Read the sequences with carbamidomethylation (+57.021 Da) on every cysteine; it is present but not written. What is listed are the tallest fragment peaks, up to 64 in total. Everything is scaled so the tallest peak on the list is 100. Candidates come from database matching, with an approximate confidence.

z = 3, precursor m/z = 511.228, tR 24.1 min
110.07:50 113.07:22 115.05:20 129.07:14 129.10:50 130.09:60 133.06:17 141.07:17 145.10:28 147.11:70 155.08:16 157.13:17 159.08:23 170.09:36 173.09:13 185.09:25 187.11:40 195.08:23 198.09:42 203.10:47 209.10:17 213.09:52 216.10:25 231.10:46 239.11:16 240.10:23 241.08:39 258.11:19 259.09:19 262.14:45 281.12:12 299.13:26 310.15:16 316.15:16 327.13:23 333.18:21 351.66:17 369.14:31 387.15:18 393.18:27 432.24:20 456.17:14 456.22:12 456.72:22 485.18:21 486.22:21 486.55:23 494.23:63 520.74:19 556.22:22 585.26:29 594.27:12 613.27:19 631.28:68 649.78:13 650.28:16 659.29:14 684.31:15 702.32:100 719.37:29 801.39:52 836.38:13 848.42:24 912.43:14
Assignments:
| m/z | ion |
|---|---|
| 147.11 | y1 |
| 262.14 | y2 |
| 393.18 | y3 |
| 494.23 | y4 |
| 631.28 | y5 |
| 316.15 | y5²⁺ |
| 702.32 | y6 |
| 351.66 | y6²⁺ |
| 801.39 | y7 |
| 594.27 | y10²⁺ |
| 115.05 | b2 |
| 216.10 | b3 |
| 129.10 | y1-H2O |
| 130.09 | y1-NH3 |
| 613.27 | y5-H2O |
| 684.31 | y6-H2O |
| 912.43 | y8-NH3 |
| 456.22 | y8-H2O²⁺ |
| 456.72 | y8-NH3²⁺ |
| 520.74 | y9-H2O²⁺ |
| 585.26 | y10-H2O²⁺ |
| 649.78 | y11-H2O²⁺ |
| 650.28 | y11-NH3²⁺ |
| 198.09 | b3-H2O |
| 327.13 | b4-H2O |
| 456.17 | b5-H2O |
| 141.07 | int GT-H2O |
| 159.08 | int GT |
| 203.10 | int TE-CO |
| 209.10 | int AH |
| 213.09 | int TE-H2O |
| 231.10 | int TE |
| 239.11 | int HT |
| 240.10 | int EQ-H2O |
| 241.08 | int EE-H2O |
| 258.11 | int EQ |
| 259.09 | int EE |
| 310.15 | int AHT |
| 369.14 | int EEQ-H2O |
| 387.15 | int EEQ |
| 485.18 | int HTMD |
| 486.22 | int EEQV |
| 110.07 | imm H |
Match: GGTEEEQVAHTMDK - 99%
Elemental formula: C61H98N18O26S; Calculated mass: 1530.6620 Da; Cleavages seen: 10 of 13; Protein match: Transaldolase (TALDO1, A0A671TRA6); Location: 74-87; Organism: Sparus aurata

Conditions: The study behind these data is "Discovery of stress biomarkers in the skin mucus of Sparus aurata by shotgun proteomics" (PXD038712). Sampled organism(s): Sparus aurata. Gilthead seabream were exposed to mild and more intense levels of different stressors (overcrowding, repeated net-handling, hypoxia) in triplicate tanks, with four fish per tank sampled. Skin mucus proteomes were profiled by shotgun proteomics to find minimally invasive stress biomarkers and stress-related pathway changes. Sample conditions: material: skin mucus; treatment: hypoxia. The protease used was trypsin. MS/MS acquired on Q Exactive.